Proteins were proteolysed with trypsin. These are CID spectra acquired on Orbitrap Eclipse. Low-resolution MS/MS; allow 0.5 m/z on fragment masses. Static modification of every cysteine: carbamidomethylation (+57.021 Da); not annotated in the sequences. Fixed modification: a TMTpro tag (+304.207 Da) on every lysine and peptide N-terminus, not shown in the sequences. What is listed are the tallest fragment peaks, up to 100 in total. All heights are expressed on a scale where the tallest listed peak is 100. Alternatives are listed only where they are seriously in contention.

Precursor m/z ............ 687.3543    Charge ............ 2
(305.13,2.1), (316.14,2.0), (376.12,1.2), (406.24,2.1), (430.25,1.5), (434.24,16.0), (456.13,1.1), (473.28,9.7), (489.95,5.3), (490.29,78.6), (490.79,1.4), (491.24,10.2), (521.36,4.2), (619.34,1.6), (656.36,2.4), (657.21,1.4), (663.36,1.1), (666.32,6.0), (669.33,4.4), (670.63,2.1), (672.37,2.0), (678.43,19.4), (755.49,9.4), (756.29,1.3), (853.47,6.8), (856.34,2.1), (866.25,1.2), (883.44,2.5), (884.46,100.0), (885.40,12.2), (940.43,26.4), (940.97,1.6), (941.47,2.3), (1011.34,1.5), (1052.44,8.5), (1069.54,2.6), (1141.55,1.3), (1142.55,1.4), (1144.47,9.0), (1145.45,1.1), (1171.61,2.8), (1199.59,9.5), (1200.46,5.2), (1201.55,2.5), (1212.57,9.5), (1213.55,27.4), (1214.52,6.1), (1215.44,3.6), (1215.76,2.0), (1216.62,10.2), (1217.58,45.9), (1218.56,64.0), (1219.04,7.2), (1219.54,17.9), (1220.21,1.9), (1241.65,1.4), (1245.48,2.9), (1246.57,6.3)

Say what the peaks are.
{"884.46": "b5", "490.29": "y4", "940.43": "y8", "678.43": "parent-H2O²⁺", "434.24": "b1", "885.40": "b5 M+1", "473.28": "y4-NH3", "1199.59": "b8", "755.49": "b4", "1052.44": "b7", "853.47": "y7", "666.32": "b3-H2O", "1200.46": "b8 M+1", "521.36": "b2", "1171.61": "a8", "656.36": "a3", "406.24": "a1", "856.34": "a5", "305.13": "y2-NH3", "672.37": "y6-H2O", "756.29": "b4 M+1"}

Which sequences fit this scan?
ESYAEPAFR [99%]

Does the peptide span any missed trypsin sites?
Missed sites: 0.